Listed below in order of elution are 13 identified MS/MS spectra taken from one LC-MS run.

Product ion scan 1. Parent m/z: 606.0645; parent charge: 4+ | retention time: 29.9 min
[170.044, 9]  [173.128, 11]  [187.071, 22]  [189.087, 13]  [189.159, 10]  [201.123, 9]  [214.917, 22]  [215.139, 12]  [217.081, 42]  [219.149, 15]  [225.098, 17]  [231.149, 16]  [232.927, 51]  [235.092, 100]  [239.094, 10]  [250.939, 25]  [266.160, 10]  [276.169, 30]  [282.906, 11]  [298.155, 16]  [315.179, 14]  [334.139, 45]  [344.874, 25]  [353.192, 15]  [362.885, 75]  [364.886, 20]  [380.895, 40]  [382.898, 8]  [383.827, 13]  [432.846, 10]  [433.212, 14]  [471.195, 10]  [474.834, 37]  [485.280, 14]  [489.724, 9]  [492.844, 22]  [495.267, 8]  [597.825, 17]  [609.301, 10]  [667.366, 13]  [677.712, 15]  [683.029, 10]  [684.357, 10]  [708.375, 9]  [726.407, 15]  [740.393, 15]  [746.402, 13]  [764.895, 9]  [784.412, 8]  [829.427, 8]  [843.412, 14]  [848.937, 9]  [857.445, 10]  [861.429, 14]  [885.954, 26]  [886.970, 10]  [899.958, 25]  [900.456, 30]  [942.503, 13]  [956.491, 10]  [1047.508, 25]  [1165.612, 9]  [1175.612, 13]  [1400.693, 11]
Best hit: FKGEFVWKSHKWDRELISE
Probability correct: 0.90
Next best: none
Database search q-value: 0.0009; Order taken from the database: F1-K2, G3-F5, W7-H10, R14-I17, S18-E19
Peak assignments: 217.081 -> y2-H2O+ | 235.092 -> y2+ | 276.169 -> b2+ | 315.179 -> b3-H2O+ | 334.139 -> internal GEF | 353.192 -> internal KSH | 609.301 -> b5+ | 708.375 -> b6+ | 746.402 -> y6+ | 843.412 -> y7-H2O+ | 857.445 -> y13++ | 861.429 -> y7+ | 1047.508 -> y8+ | 1175.612 -> y9+

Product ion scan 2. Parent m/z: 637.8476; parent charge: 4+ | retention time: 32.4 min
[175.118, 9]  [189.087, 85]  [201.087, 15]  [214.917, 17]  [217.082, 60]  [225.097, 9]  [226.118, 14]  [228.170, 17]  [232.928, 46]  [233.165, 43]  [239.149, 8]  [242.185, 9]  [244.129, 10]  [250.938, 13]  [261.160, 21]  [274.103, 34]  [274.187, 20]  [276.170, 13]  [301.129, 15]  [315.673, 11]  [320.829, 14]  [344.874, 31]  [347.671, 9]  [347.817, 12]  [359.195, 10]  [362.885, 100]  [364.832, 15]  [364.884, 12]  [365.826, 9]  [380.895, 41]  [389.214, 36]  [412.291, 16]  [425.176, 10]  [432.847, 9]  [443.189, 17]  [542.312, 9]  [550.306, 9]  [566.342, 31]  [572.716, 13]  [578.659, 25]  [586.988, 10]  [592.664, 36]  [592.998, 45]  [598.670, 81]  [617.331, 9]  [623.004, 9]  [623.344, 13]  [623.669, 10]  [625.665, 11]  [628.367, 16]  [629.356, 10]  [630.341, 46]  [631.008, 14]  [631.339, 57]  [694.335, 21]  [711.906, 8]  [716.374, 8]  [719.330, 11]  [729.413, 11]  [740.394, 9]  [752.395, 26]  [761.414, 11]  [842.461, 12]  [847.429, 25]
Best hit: SEGLKLVDKFLEDVKKLYHSEA
Probability correct: 0.90
Next best: none
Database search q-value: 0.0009; Order taken from the database: S1-E2, L4-L6, V7-D8, K9-F10, L11-K15, L17-Y18, H19-A22
Peak assignments: 189.087 -> a2+ | 201.087 -> y2-H2O+ | 217.082 -> b2+ | 274.103 -> b3+ | 412.291 -> internal GLKL | 425.176 -> y4-H2O+ | 443.189 -> y4+ | 542.312 -> internal KLYH | 550.306 -> b10-H2O++ | 628.367 -> b6+ | 716.374 -> y12++ | 719.330 -> y6+ | 842.461 -> b8+ | 847.429 -> y7+

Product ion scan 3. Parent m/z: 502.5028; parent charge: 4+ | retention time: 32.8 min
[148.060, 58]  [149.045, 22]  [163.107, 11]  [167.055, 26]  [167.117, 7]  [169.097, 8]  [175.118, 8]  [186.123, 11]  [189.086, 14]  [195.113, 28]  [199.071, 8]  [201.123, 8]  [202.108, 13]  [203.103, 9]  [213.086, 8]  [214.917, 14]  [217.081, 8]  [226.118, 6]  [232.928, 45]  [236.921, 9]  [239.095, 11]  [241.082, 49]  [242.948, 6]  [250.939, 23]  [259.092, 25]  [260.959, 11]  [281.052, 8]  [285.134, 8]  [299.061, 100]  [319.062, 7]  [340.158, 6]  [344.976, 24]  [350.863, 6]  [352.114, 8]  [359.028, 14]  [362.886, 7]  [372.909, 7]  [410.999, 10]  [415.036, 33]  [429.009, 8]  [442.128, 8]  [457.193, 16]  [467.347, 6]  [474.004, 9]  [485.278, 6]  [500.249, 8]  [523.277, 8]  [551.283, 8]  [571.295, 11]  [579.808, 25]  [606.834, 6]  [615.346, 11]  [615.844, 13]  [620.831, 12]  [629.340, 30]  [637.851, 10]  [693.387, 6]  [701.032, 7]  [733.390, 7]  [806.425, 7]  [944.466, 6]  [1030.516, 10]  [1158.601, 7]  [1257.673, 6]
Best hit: KGKWERPFEVKDTEEE
Probability correct: 0.90
Next best: none
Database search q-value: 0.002; Order taken from the database: K1-G2, K3-E5, R6-E9, D12-E15
Peak assignments: 148.060 -> y1+ | 169.097 -> b2-NH3+ | 186.123 -> b2+ | 259.092 -> y2-H2O+ | 571.295 -> b9-NH3++ | 579.808 -> b9++ | 620.831 -> b10-NH3++ | 629.340 -> b5+ | 693.387 -> b11++ | 1158.601 -> b9+ | 1257.673 -> b10+

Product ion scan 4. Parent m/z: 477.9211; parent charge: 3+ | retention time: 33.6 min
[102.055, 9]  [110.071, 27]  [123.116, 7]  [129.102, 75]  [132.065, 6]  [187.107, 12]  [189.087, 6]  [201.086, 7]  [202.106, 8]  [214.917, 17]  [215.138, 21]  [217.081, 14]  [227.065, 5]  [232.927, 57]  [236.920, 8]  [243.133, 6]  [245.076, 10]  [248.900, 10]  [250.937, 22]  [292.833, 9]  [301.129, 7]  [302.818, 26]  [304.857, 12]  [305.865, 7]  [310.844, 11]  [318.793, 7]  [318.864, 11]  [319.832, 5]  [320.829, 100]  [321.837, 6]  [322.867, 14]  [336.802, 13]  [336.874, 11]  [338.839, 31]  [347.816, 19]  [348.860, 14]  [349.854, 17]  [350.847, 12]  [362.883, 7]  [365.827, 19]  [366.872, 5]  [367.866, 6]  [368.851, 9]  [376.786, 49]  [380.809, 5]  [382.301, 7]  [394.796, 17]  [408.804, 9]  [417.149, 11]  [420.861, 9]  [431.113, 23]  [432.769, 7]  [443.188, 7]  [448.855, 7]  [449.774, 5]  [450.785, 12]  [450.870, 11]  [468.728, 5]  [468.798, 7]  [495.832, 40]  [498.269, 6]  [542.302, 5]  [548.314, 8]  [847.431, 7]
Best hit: LEDVKKLYHSEA
Probability correct: 0.90
Next best: none
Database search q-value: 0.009; Order taken from the database: L1-E2, D3-K5, K6-Y8, H9-A12
Peak assignments: 102.055 -> immonium E | 110.071 -> immonium H | 201.086 -> y2-H2O+ | 215.138 -> a2+ | 243.133 -> b2+ | 443.188 -> y4+ | 847.431 -> y7+

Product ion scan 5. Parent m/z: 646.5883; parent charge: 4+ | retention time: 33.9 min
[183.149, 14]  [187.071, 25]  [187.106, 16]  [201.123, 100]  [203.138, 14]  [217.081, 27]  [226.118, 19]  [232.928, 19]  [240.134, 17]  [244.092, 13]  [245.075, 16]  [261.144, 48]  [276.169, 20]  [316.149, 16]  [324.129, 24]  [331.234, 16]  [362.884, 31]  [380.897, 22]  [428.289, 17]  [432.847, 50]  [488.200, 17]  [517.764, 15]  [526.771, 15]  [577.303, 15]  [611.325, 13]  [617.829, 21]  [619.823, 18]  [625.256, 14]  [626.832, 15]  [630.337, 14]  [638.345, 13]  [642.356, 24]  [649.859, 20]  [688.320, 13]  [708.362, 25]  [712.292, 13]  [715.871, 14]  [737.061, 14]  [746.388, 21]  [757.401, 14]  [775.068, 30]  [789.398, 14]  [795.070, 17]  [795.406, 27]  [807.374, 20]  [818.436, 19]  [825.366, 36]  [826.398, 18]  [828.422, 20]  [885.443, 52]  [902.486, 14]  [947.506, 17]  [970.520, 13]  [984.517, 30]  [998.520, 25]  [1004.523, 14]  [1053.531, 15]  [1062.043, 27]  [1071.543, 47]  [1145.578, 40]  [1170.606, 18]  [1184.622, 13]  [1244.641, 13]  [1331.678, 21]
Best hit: TVDDKEHSIKVSVGGEKRDLEIE
Probability correct: 0.90
Next best: none
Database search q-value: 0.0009; Order taken from the database: T1-V2, D4-E6, S8-K10, G14-E16, K17-E21, I22-E23
Peak assignments: 201.123 -> b2+ | 244.092 -> internal GGE | 261.144 -> y2+ | 316.149 -> b3+ | 428.289 -> internal SIKV | 488.200 -> internal DDKE | 577.303 -> b10++ | 617.829 -> b11-H2O++ | 626.832 -> b11++ | 688.320 -> b6+ | 715.871 -> y13++ | 775.068 -> b21+++ | 795.070 -> y21+++ | 795.406 -> y21+++ 13C | 807.374 -> b7-H2O+ | 825.366 -> b7+ | 902.486 -> y7+ | 1004.523 -> y18-NH3++ | 1071.543 -> y9-NH3+ | 1145.578 -> y10+ | 1244.641 -> y11+ | 1331.678 -> y12+

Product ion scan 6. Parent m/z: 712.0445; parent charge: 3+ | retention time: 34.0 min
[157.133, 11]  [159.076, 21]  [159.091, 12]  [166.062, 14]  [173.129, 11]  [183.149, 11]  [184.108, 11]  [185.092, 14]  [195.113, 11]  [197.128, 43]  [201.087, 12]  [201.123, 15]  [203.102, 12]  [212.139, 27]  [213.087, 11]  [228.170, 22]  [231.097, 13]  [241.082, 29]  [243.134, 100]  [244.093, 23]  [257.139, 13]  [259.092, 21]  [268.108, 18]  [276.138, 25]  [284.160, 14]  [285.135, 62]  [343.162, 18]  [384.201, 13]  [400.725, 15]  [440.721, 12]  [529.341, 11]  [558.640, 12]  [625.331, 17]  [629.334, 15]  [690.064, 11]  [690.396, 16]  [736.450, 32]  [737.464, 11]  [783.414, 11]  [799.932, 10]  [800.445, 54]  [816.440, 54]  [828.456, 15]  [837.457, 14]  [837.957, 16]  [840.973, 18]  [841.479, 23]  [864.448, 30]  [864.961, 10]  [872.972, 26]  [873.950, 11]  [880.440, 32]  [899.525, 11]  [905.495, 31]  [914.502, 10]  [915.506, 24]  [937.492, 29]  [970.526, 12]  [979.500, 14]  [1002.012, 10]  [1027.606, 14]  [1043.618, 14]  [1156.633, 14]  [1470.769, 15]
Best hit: M(ox)KKNAEELKARISASAEEL
Probability correct: 0.90
Next best: none
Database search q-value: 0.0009; Order taken from the database: M1-K2, K3-S15
Peak assignments: 212.139 -> b2-CH4SO+ | 243.134 -> y2-H2O+ | 276.138 -> b2+ | 799.932 -> y15-H2O++ | 828.456 -> b15-H2O++ | 837.457 -> b15++ | 837.957 -> b15++ 13C | 872.972 -> b16++ | 937.492 -> b17++ | 1002.012 -> b18++ | 1156.633 -> y11-H2O+

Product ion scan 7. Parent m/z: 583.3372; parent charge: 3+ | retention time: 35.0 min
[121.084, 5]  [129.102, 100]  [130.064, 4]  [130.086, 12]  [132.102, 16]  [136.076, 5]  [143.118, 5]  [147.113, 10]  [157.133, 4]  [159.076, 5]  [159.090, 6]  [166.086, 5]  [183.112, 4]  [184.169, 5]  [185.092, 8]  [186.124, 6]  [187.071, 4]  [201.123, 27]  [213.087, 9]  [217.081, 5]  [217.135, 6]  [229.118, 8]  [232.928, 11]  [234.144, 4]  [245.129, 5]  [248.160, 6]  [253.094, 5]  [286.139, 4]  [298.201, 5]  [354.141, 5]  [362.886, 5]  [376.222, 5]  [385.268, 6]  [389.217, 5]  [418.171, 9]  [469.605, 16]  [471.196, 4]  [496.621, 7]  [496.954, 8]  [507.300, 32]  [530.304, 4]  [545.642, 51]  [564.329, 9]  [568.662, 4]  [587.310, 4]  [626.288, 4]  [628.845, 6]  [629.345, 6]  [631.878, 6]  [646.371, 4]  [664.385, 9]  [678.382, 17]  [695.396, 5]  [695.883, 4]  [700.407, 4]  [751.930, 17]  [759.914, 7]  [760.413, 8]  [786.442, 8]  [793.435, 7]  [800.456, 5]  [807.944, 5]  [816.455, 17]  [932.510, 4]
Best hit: VETRTIVRFNRPFL
Probability correct: 0.99
Next best: none
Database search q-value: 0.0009; Order taken from the database: V1-E2, T3-R4, V7-R8, N10-R11, P12-F13
Peak assignments: 132.102 -> y1+ | 201.123 -> a2+ | 229.118 -> b2+ | 376.222 -> y3+ | 507.300 -> y12+++ | 587.310 -> b5+ | 629.345 -> y5-NH3+ | 631.878 -> y10++ | 646.371 -> y5+ | 678.382 -> b11-NH3++ | 700.407 -> b6+ | 751.930 -> y12-NH3++ | 793.435 -> y6+ | 800.456 -> b13-NH3++ | 816.455 -> y13-NH3++ | 932.510 -> y7-NH3+

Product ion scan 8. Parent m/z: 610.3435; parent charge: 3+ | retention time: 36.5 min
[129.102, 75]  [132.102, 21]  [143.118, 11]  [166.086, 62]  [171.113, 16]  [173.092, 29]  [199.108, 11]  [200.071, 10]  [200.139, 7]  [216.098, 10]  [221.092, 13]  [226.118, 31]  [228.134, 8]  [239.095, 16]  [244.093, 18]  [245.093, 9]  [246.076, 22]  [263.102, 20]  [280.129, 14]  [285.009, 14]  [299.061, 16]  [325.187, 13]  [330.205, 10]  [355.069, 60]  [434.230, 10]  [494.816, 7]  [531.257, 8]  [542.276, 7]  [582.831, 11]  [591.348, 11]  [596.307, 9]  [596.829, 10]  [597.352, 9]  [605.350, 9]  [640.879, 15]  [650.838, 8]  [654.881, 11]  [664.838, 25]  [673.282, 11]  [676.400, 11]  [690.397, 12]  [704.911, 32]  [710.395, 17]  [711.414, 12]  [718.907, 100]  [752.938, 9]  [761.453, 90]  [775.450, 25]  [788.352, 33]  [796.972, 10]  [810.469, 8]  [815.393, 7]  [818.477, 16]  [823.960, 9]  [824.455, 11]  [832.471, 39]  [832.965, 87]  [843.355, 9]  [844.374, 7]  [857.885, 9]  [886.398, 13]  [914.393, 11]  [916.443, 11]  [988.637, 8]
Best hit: NEVKRAQRQVVAGLNF
Probability correct: 0.90
Next best: none
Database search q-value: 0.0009; Order taken from the database: N1-E2, V3-V10
Peak assignments: 166.086 -> y1+ | 216.098 -> a2+ | 228.134 -> internal VAG | 244.093 -> b2+ | 263.102 -> y2-NH3+ | 280.129 -> y2+ | 596.829 -> b10-NH3++ | 605.350 -> b10++ | 654.881 -> b11++ | 690.397 -> b12++ | 710.395 -> b13-NH3++ | 718.907 -> b13++ | 775.450 -> b14++ | 823.960 -> b15-NH3++ | 824.455 -> b15-NH3++ 13C | 832.471 -> b15++

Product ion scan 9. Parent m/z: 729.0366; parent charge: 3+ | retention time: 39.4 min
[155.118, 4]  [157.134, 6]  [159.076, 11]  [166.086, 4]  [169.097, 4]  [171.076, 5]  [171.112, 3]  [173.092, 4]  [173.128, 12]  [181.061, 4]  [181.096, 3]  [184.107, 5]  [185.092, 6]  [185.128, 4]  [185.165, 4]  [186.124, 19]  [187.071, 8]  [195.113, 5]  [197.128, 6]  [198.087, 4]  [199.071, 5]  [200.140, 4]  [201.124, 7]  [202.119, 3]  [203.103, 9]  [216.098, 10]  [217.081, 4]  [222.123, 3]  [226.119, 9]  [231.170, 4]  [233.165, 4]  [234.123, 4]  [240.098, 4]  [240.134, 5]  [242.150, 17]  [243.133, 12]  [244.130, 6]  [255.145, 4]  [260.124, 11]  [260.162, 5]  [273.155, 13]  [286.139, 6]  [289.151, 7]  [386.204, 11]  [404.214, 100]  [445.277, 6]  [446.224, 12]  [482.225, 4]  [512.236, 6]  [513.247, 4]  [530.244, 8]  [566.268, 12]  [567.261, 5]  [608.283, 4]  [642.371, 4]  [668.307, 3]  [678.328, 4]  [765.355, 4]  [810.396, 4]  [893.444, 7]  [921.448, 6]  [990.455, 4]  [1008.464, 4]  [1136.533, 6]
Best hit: KDSGRDYVSQFEGSALGKQL
Probability correct: 0.90
Next best: none
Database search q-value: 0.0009; Order taken from the database: K1-D2, G4-V8, F11-L16, G17-K18, Q19-L20
Peak assignments: 166.086 -> b3++ | 226.119 -> b2-H2O+ | 242.150 -> y2-H2O+ | 243.133 -> y2-NH3+ | 244.130 -> b2+ | 260.162 -> y2+ | 445.277 -> y4+ | 893.444 -> a8+ | 921.448 -> b8+ | 990.455 -> b9-H2O+ | 1008.464 -> b9+ | 1136.533 -> b10+

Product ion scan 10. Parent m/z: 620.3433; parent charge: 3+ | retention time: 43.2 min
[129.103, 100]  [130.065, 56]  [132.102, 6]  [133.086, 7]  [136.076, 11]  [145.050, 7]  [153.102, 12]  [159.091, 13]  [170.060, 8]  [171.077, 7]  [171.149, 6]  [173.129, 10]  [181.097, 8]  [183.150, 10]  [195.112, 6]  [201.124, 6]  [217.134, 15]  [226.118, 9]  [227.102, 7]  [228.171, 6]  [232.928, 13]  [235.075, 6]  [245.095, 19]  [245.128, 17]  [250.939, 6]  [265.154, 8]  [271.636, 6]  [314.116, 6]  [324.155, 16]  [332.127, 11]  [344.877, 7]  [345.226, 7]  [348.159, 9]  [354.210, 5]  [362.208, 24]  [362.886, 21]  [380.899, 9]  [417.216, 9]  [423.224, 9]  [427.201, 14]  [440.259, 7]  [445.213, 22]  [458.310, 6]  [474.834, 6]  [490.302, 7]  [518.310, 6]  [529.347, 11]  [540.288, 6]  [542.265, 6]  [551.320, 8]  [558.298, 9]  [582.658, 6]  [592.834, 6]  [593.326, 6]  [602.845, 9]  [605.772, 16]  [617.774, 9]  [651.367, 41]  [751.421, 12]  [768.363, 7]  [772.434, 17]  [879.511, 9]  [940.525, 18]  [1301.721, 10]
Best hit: IPM(ox)SIPPEVKFNKPFV
Probability correct: 0.99
Next best: none
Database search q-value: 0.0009; Order taken from the database: I1-S4, P7-V9, F11-N12, F15-V16
Peak assignments: 183.150 -> a2+ | 265.154 -> y2+ | 314.116 -> internal PM(ox)S-H2O | 324.155 -> internal PPE | 332.127 -> internal PM(ox)S | 348.159 -> internal M(ox)SI | 362.208 -> y3+ | 417.216 -> a4+ | 423.224 -> internal PPEV | 427.201 -> b4-H2O+ | 440.259 -> y7++ | 445.213 -> b4+ | 490.302 -> y4+ | 518.310 -> internal KFNK | 540.288 -> b5-H2O+ | 542.265 -> internal PM(ox)SIP | 551.320 -> internal PPEVK | 558.298 -> b5+ | 602.845 -> y10++ | 651.367 -> y11++ | 751.421 -> y6+ | 879.511 -> y7+ | 1301.721 -> y11+

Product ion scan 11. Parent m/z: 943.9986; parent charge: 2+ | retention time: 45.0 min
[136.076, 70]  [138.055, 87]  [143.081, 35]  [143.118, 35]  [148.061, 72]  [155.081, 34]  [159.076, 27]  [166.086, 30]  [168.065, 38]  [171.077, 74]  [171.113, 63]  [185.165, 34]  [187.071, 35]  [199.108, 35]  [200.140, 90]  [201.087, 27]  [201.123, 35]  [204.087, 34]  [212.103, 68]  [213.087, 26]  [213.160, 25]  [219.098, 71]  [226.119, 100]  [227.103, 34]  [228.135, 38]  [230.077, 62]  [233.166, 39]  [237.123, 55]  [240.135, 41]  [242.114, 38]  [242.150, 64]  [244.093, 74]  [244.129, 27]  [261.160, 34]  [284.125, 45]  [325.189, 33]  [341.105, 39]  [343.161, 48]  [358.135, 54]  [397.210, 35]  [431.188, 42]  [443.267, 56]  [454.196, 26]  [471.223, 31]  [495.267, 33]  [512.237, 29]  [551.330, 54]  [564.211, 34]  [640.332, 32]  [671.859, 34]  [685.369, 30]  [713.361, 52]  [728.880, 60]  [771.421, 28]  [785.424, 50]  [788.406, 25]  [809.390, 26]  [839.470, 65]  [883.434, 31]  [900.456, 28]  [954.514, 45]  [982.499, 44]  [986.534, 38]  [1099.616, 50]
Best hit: AKKDPEGLFLQDNIVAE
Probability correct: 0.99
Next best: none
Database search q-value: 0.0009; Order taken from the database: A1-K2, K3-D4, P5-L8, Q11-D12
Peak assignments: 148.061 -> y1+ | 200.140 -> b2+ | 201.087 -> y2-H2O+ | 219.098 -> y2+ | 284.125 -> internal PEG | 343.161 -> internal DNI | 358.135 -> internal QDN | 397.210 -> internal PEGL | 443.267 -> b4+ | 471.223 -> internal LQDN | 671.859 -> b12++ | 728.880 -> b13++ | 785.424 -> b14++ | 839.470 -> b8+ | 986.534 -> b9+ | 1099.616 -> b10+

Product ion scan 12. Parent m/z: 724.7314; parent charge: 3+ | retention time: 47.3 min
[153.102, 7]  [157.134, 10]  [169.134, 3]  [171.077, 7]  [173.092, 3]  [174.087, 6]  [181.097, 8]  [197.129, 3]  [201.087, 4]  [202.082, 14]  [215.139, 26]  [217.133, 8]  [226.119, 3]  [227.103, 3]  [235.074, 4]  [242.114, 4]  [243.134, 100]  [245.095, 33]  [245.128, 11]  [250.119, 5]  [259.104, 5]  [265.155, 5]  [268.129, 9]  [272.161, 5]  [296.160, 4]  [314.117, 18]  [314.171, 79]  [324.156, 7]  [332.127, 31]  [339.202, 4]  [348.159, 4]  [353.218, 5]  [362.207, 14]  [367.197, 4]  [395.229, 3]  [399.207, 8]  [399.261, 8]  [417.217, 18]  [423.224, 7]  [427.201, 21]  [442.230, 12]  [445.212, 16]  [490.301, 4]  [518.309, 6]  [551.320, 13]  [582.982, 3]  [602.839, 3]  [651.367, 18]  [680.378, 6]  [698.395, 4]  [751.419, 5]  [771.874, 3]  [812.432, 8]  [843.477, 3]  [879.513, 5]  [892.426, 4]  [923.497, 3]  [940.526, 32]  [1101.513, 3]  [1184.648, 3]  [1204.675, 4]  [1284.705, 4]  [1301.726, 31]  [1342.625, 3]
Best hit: LEAIPM(ox)SIPPEVKFNKPFV
Probability correct: 0.99
Next best: none
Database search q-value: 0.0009; Order taken from the database: L1-E2, I4-I8, P10-V12, F14-N15, F18-V19
Peak assignments: 173.092 -> internal EA-CO | 201.087 -> internal EA | 215.139 -> a2+ | 217.133 -> internal PF-CO | 227.103 -> internal PE | 235.074 -> internal M(ox)S | 243.134 -> b2+ | 245.095 -> internal PM(ox) | 245.128 -> internal PF | 265.155 -> y2+ | 296.160 -> b3-H2O+ | 314.117 -> internal PM(ox)S-H2O | 314.171 -> b3+ | 324.156 -> internal PPE | 332.127 -> internal PM(ox)S | 348.159 -> internal M(ox)SI | 362.207 -> y3+ | 395.229 -> internal SIPP | 423.224 -> internal PPEV | 445.212 -> internal IPM(ox)S | 490.301 -> y4+ | 518.309 -> internal KFNK | 551.320 -> internal PPEVK | 602.839 -> y10++ | 651.367 -> y11++ | 751.419 -> y6+ | 879.513 -> y7+ | 1204.675 -> y10+ | 1284.705 -> y11-NH3+ | 1301.726 -> y11+

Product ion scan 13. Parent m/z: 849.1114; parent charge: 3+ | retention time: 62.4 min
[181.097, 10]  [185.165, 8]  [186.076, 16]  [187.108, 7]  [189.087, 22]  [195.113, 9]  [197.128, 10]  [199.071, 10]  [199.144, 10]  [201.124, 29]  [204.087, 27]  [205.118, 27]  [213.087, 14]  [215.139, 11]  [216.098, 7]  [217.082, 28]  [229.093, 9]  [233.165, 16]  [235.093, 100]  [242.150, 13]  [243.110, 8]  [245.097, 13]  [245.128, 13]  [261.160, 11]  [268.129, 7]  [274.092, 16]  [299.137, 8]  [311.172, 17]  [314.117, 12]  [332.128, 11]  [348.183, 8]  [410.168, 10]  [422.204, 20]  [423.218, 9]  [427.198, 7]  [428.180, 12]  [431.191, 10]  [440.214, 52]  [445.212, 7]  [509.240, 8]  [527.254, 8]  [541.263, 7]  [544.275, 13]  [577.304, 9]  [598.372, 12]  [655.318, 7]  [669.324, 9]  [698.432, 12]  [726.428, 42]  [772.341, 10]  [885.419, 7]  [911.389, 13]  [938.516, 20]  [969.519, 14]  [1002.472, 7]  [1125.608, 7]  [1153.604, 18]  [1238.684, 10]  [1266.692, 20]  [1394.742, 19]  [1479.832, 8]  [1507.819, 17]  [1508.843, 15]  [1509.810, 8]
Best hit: LRTLNQPDSQLQLTTGNGLFLSE
Probability correct: 0.90
Next best: none
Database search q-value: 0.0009; Order taken from the database: L1-N5, P7-D8, S9-Q10, T14-G18, L19-F20, S22-E23
Peak assignments: 217.082 -> y2-H2O+ | 229.093 -> internal GNG | 235.093 -> y2+ | 348.183 -> y3+ | 428.180 -> internal QPDS | 541.263 -> internal PDSQL | 577.304 -> b10++ | 598.372 -> b5+ | 669.324 -> internal PDSQLQ | 698.432 -> a6+ | 726.428 -> b6+ | 938.516 -> b8+ | 969.519 -> b18++ | 1125.608 -> a10+ | 1153.604 -> b10+ | 1266.692 -> b11+ | 1394.742 -> b12+ | 1479.832 -> a13+ | 1507.819 -> b13+

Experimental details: The sample was obtained from Homo sapiens. Urine from two healthy volunteers and eight chronic kidney disease patients was analysed by CE-MS/MS to identify naturally occurring O-linked glycopeptides, mainly from IGF2. The design is a small discovery set, with associations tested in a separate large urinary peptide database. The sample: material: urine; method: CE-MS/MS, Orbitrap Velos, positive mode, HCD. Digestion: none; peptides measured without protease treatment.